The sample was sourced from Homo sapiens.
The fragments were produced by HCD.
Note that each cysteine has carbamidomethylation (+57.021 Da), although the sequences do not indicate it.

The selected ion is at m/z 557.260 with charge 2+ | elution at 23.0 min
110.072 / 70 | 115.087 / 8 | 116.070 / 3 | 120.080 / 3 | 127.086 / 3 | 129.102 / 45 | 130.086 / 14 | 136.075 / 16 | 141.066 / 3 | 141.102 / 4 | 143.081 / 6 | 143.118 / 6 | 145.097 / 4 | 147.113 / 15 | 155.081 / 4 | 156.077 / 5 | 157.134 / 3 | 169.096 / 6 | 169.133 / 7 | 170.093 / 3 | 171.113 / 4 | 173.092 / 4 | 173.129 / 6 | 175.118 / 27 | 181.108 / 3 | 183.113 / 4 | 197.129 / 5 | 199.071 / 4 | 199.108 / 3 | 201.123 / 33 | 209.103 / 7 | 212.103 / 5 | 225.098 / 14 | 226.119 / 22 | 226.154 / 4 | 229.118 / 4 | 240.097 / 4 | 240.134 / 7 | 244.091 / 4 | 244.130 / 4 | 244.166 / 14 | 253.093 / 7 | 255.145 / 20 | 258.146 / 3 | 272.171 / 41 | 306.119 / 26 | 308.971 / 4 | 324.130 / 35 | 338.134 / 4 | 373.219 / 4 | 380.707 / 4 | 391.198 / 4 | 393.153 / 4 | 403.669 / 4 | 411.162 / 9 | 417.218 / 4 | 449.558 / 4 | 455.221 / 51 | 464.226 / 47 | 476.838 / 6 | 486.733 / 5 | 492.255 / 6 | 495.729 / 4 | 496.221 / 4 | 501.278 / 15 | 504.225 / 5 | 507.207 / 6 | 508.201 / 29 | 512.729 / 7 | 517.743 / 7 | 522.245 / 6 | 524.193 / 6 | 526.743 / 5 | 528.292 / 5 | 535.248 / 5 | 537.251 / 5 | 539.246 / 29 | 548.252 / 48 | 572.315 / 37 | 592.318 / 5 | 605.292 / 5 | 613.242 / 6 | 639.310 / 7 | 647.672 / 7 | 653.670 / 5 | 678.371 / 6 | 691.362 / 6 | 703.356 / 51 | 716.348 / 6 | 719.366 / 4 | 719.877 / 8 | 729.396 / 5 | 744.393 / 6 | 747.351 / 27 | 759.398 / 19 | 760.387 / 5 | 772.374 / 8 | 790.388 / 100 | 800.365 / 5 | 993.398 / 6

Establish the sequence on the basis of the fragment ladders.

The neutral mass of the precursor (m/z 557.260, 2+) is 1112.505 Da.

Starting from water plus a proton (19.018), the y series reads from the C-terminus:
y1 175.118: +156.100 = R
y2 272.171: +97.053 = P
y3 373.219: +101.048 = T
y4 501.278: +128.059 = Q
y5 572.315: +71.037 = A
y6 703.356: +131.041 = M
y7 790.388: +87.032 = S
How far from the last y ion to MH+? 323.12 = a gap that fits H + W (order open)

b ladder, read from the N-terminal end, beginning with a proton (1.007):
b 324.130: +323.123 = a gap that fits H + W (order open)
b 411.162: +87.032 = S
b 613.242: +202.080 = a gap that fits A + M, or T + T (order open)

Partial sequence: <gap 323.123>SMAQTPR.

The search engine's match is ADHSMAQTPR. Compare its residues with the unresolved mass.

323.123 Da is ADH, whose residues add up to 323.123.
The peptide's calculated mass is 1112.503 Da.

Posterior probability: 0.99
Peak labels: 175.118 is y1 | 272.171 is y2 | 373.219 is y3 | 501.278 is y4 | 572.315 is y5 | 703.356 is y6 | 790.388 is y7 | 464.226 is y8^2 | 324.130 is b3 | 411.162 is b4 | 613.242 is b6 | 255.145 is y2-NH3 | 772.374 is y7-H2O | 455.221 is y8-H2O^2 | 512.729 is y9-H2O^2 | 306.119 is b3-H2O | 393.153 is b4-H2O | 524.193 is b5-H2O | 548.252 is prec-H2O^2 | 171.113 is TP-CO internal | 199.108 is TP internal | 225.098 is HS internal | 253.093 is DH internal | 110.072 is imm(H)